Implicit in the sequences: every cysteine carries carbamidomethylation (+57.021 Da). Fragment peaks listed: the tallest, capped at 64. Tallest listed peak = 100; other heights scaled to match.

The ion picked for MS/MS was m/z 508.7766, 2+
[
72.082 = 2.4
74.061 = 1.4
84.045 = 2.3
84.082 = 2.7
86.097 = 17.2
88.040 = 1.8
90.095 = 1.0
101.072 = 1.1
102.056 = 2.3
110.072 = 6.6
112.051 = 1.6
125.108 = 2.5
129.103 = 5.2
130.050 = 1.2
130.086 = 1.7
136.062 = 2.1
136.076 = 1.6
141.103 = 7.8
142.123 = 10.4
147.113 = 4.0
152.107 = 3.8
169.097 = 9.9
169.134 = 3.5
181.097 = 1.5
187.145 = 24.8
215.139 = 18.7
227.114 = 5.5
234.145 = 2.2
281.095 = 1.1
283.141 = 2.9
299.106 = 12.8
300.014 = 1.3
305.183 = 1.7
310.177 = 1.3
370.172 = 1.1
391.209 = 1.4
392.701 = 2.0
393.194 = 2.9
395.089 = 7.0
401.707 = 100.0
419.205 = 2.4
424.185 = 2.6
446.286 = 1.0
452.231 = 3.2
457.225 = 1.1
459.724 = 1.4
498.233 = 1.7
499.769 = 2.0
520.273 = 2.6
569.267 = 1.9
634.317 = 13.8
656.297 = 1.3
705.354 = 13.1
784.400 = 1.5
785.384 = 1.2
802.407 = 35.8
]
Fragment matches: 147.113 = y1 +K; 234.145 = y2 +S; 305.183 = y3 +A; 520.273 = y5 +SQ; 634.317 = y6 +N; 705.354 = y7 +A; 802.407 = y8 +P; 401.707 = y8++; 452.231 = y9++ +T; 215.139 = b2 +LT; 129.103 = y1-H2O; 130.086 = y1-NH3; 784.400 = y8-H2O; 785.384 = y8-NH3; 392.701 = y8-H2O++; 393.194 = y8-NH3++; 187.145 = a2; 499.769 = parent-H2O++; 141.103 = int. PA-CO; 169.097 = int. PA; 283.141 = int. PAN; 370.172 = int. PANS; 498.233 = int. PANSQ; 569.267 = int. PANSQA; 74.061 = T immonium; 84.045 = Q-NH3 immonium; 84.082 = K-NH3 immonium; 86.097 = L/I immonium; 101.072 = Q immonium
Sequence: LTPANSQASK (confidence 0.99)
Monoisotopic mass: 1015.5298 Da; Explained intensity: 78%; Bond coverage: 8 of 9; Taxon: Homo sapiens; Observed mass: 1015.539 Da; Order taken from the database: S6-Q7

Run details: Sample from Homo sapiens. Recorded for this sample: strain: A549; material: cells; treatment: TNF-alpha; extract: TiO2 phosphopeptide enrichment. Note that fragmentation was by HCD.